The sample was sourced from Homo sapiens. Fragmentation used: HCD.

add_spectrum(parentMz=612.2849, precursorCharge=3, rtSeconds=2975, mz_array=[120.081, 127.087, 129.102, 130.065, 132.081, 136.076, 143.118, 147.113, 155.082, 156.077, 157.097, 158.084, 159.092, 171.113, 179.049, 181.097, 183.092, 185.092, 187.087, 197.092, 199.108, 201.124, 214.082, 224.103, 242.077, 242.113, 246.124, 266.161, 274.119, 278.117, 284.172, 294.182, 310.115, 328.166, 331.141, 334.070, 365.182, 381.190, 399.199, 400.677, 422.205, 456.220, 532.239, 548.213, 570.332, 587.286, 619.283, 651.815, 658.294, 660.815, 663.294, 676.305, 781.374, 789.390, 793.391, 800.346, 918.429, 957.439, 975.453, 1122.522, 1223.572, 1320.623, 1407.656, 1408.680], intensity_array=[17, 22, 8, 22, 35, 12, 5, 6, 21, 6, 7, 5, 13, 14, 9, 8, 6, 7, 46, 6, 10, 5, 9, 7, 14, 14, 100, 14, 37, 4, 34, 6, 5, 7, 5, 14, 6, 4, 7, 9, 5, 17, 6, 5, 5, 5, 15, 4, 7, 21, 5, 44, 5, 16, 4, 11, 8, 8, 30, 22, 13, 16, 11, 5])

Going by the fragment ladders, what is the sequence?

The precursor ion at m/z 612.2849 carries charge 3+, so its neutral mass is 1833.833 Da.

For the y series, read from the C-terminus and start from water plus a proton (19.018):
y1 147.113: +128.095 = K
y2 284.172: +137.059 = H
y3 399.199: +115.027 = D
y4 456.220: +57.021 = G
y5 619.283: +163.063 = Y
y6 676.305: +57.022 = G
y7 789.390: +113.085 = L/I
y8 918.429: +129.039 = E
y9 975.453: +57.024 = G
y10 1122.522: +147.069 = F
y11 1223.572: +101.050 = T
y12 1320.623: +97.051 = P
y13 1407.656: +87.033 = S
Step from the final y ion to the whole peptide (MH+): 427.18 = an unread stretch

b series, read from the N-terminus, beginning at a proton (1.007):
b2 274.119: +273.112 = a gap (could be C(+57.02) + L/I, or S + W, in either order)
b3 331.141: +57.022 = G

The complement of y 1407.656 lies 97.05 from b 331.141: P

These steps get as far as (273.112 Da)GPSPTFGELGYGDHK, leaving the gaps open. Mass does not tell L from I, so L stands for either.

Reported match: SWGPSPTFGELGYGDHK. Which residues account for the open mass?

The gap of 273.112 is SW, calculated 273.111.
Total: 1833.832 Da calculated, 1833.833 Da from the precursor.

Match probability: 99%
Fragment assignments:
immonium F	120.08
int(GP-28)	127.09
y1-18	129.10
immonium Y	136.08
int(LG-28)	143.12
y1	147.11
int(GP)	155.08
int(PS-28)	157.10
immonium W	159.09
int(LG)	171.11
int(PT-18)	181.10
int(PS)	185.09
int(PT)	199.11
int(GPS-18)	224.10
int(GPS)	242.11
a2	246.12
y2-18	266.16
b2	274.12
y2	284.17
int(GDH)	310.12
b3	331.14
y3-18	381.19
y3	399.20
y4	456.22
int(PTFGE)	532.24
int(PSPTFG)	587.29
y5	619.28
y12-18^2	651.82
y6-18	658.29
y12^2	660.82
y6	676.31
y15^2	781.37
y7	789.39
y8	918.43
y9-18	957.44
y9	975.45
y10	1122.52
y11	1223.57
y12	1320.62
y13	1407.66